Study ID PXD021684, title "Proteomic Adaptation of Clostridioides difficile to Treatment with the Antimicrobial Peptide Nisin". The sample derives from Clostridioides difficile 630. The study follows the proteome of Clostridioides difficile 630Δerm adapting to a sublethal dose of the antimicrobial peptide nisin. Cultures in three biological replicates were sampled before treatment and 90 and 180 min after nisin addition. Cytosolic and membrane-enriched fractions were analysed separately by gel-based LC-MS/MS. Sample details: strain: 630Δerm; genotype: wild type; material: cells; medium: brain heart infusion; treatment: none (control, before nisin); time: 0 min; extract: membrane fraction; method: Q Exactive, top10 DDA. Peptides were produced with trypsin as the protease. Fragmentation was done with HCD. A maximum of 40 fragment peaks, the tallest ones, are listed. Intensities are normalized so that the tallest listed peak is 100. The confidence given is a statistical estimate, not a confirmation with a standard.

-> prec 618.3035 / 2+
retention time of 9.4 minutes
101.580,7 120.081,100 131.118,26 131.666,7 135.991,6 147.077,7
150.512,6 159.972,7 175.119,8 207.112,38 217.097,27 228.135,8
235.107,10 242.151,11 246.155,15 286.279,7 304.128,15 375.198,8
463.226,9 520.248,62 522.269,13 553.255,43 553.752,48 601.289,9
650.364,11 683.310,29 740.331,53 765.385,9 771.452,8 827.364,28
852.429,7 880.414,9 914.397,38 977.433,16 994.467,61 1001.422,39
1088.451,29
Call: IQNDDKFEAR
Confidence: 0.99
Formula: C52H82N16O19
Precursor error: -1.4 ppm
Intensity explained: 42%
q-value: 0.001
Stretches of unproven order: I1-Q2
Ion assignments: 120.081 (imm(F)), 175.119 (y1), 242.151 (b2), 246.155 (y2), 375.198 (y3), 522.269 (y4), 553.255 (y9-NH3++), 553.752 (y9-NH3++ M+1), 650.364 (y5), 765.385 (y6), 880.414 (y7), 977.433 (y8-NH3), 994.467 (y8)